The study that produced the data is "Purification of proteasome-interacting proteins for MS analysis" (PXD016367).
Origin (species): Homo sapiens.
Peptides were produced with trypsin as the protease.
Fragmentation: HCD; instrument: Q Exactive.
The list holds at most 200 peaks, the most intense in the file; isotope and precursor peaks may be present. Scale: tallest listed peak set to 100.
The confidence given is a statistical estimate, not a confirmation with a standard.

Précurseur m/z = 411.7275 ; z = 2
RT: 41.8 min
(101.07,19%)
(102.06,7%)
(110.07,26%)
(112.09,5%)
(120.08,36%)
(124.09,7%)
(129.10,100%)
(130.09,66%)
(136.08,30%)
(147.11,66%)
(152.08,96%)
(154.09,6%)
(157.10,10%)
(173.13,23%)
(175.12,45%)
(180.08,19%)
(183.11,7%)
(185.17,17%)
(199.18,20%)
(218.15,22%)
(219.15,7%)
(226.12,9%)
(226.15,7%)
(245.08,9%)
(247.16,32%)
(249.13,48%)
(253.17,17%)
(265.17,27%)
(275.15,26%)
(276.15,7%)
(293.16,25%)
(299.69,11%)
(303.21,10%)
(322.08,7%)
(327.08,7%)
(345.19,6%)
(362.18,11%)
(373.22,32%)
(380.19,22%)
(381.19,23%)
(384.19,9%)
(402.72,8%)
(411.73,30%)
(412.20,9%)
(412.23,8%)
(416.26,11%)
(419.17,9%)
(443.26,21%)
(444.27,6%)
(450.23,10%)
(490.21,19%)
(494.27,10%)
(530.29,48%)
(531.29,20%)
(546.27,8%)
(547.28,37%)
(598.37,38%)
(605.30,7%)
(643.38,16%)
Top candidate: (+42.01)-HISPQAK - 85%
Molecular formula: C36H59N11O11
Calculated monoisotopic mass: 821.4396 Da
Error: +1.1 ppm
Cleavages seen: 5 of 6
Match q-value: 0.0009
Measured neutral mass: 821.440 Da
Order not fixed by the main ion series: P4-Q5
Fragment matches: 147.11 y1, 218.15 y2, 443.26 y4, 530.29 y5, 643.38 y6, 180.08 b1, 293.16 b2, 380.19 b3, 605.30 b5, 129.10 y1-H2O, 130.09 y1-NH3, 275.15 b2-H2O, 362.18 b3-H2O, 152.08 a1, 265.17 a2, 402.72 precursor-H2O++, 411.73 precursor++, 226.12 int PQ, 384.19 int SPQA, 101.07 imm. Q, 110.07 imm. H, 276.15 b2-H2O M+1, 412.23 precursor++ M+1, 444.27 y4 M+1, 531.29 y5 M+1